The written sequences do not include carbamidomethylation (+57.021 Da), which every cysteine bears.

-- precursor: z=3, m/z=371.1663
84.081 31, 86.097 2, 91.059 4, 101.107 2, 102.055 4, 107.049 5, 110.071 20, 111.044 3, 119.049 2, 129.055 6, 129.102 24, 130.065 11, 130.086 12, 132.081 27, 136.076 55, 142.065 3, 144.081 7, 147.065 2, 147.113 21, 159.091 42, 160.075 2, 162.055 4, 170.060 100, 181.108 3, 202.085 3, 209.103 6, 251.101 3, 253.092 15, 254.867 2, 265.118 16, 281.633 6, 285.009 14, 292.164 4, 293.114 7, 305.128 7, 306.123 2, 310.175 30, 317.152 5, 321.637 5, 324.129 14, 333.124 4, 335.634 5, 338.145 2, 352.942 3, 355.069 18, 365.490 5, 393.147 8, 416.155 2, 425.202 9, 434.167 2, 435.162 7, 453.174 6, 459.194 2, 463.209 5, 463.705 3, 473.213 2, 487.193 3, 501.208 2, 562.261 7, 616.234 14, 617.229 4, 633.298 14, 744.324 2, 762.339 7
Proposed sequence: WYEAHDYK 99%
PTMs: none | Elemental formula: C53H66N12O15 | Calculated mass: 1110.4771 Da | Error: +0.0 ppm | Share of listed intensity explained: 50% | Bond coverage: 7 of 7 | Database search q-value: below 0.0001 | Protein match: Spore peptidoglycan hydrolase (BATR1942_18690, A0ABN3ZFU9) | Location: 256-263 | Measured neutral mass: 1110.477 Da | Order taken from the database: none
Peak labels: 84.081 imm(K-NH3), 101.107 imm(K), 102.055 imm(E), 110.071 imm(H), 129.102 y1-H2O, 130.086 y1-NH3, 136.076 imm(Y), 147.113 y1, 159.091 imm(W), 281.633 y4++, 292.164 y2-H2O, 310.175 y2, 317.152 y5++, 324.129 AHD internal, 338.145 EAH internal, 365.490 precursor-NH3+++, 416.155 HDY internal, 425.202 y3, 453.174 EAHD internal, 463.209 y7++, 487.193 AHDY internal, 501.208 YEAH internal, 562.261 y4, 633.298 y5, 744.324 y6-H2O, 762.339 y6

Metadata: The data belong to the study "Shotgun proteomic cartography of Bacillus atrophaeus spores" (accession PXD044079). The sample under study is from Bacillus atrophaeus ATCC 9372. Recorded for this sample: strain: ATCC 9372; material: spores; extract: SDS-PAGE single band, trypsin digest. Cleavage enzyme: trypsin. Analysis was carried out on Q Exactive HF.